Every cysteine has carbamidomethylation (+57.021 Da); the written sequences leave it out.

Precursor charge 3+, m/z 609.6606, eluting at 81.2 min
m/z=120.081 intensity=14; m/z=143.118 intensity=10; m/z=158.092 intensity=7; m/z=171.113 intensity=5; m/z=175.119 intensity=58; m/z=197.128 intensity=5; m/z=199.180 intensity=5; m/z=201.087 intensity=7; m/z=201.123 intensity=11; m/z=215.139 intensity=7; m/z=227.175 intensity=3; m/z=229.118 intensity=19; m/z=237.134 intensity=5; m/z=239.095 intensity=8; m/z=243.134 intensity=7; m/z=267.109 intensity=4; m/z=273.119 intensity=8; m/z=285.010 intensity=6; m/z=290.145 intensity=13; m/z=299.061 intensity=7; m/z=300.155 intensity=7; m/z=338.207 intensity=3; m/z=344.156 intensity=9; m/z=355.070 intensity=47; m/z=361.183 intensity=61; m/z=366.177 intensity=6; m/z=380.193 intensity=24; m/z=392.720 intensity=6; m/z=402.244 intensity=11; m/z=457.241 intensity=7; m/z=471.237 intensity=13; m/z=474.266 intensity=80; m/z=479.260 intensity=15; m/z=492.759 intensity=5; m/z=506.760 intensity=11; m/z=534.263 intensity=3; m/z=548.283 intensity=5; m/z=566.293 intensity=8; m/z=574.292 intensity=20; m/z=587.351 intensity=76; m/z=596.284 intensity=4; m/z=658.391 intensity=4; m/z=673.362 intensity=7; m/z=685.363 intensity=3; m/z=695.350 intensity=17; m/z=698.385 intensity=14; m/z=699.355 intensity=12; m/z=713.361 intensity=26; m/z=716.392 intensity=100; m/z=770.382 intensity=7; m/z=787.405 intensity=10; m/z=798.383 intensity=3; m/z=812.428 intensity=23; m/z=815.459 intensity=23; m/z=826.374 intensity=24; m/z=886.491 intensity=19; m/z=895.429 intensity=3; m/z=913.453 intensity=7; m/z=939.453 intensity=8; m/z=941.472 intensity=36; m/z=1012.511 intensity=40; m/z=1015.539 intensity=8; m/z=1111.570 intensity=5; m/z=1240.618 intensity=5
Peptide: IEHVSFVEAVELLADR 99%
PTMs: none; Mass error: +1.4 ppm; Bond coverage: 14 of 15; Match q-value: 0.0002; From protein: DNA primase (dnaG, P9WNW1); Precursor neutral mass: 1825.960 Da; Order taken from the database: I1-E2
Peaks accounted for:
m/z=120.081 intensity=14 ion=imm F; m/z=143.118 intensity=10 ion=int(AV-CO); m/z=158.092 intensity=7 ion=y1-NH3; m/z=171.113 intensity=5 ion=int(AV); m/z=175.119 intensity=58 ion=y1; m/z=197.128 intensity=5 ion=n/a; m/z=199.180 intensity=5 ion=int(LL-CO); m/z=201.087 intensity=7 ion=int(EA); m/z=201.123 intensity=11 ion=int(VE-CO); m/z=215.139 intensity=7 ion=a2; m/z=227.175 intensity=3 ion=int(LL); m/z=229.118 intensity=19 ion=int(VE); m/z=237.134 intensity=5 ion=int(HV); m/z=239.095 intensity=8 ion=n/a; m/z=243.134 intensity=7 ion=b2; m/z=267.109 intensity=4 ion=int(EH); m/z=273.119 intensity=8 ion=y2-NH3; m/z=285.010 intensity=6 ion=n/a; m/z=290.145 intensity=13 ion=y2; m/z=299.061 intensity=7 ion=n/a; m/z=300.155 intensity=7 ion=int(VEA); m/z=338.207 intensity=3 ion=n/a; m/z=344.156 intensity=9 ion=y3-NH3; m/z=355.070 intensity=47 ion=n/a; m/z=361.183 intensity=61 ion=y3; m/z=366.177 intensity=6 ion=int(EHV); m/z=380.193 intensity=24 ion=b3; m/z=392.720 intensity=6 ion=n/a; m/z=402.244 intensity=11 ion=n/a; m/z=457.241 intensity=7 ion=y4-NH3; m/z=471.237 intensity=13 ion=b8++; m/z=474.266 intensity=80 ion=y4; m/z=479.260 intensity=15 ion=b4; m/z=492.759 intensity=5 ion=n/a; m/z=506.760 intensity=11 ion=b9++; m/z=534.263 intensity=3 ion=n/a; m/z=548.283 intensity=5 ion=b5-H2O; m/z=566.293 intensity=8 ion=b5; m/z=574.292 intensity=20 ion=n/a; m/z=587.351 intensity=76 ion=y5; m/z=596.284 intensity=4 ion=n/a; m/z=658.391 intensity=4 ion=n/a; m/z=673.362 intensity=7 ion=n/a; m/z=685.363 intensity=3 ion=a6; m/z=695.350 intensity=17 ion=b6-H2O; m/z=698.385 intensity=14 ion=y6-H2O; m/z=699.355 intensity=12 ion=n/a; m/z=713.361 intensity=26 ion=b6; m/z=716.392 intensity=100 ion=y6; m/z=770.382 intensity=7 ion=n/a; m/z=787.405 intensity=10 ion=n/a; m/z=798.383 intensity=3 ion=n/a; m/z=812.428 intensity=23 ion=b7; m/z=815.459 intensity=23 ion=y7; m/z=826.374 intensity=24 ion=n/a; m/z=886.491 intensity=19 ion=y8; m/z=895.429 intensity=3 ion=n/a; m/z=913.453 intensity=7 ion=n/a; m/z=939.453 intensity=8 ion=n/a; m/z=941.472 intensity=36 ion=b8; m/z=1012.511 intensity=40 ion=b9; m/z=1015.539 intensity=8 ion=y9; m/z=1111.570 intensity=5 ion=b10; m/z=1240.618 intensity=5 ion=b11

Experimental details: The biological material was derived from Mycobacterium tuberculosis TBR27. The digestion used trypsin. Instrument for these spectra: Q Exactive.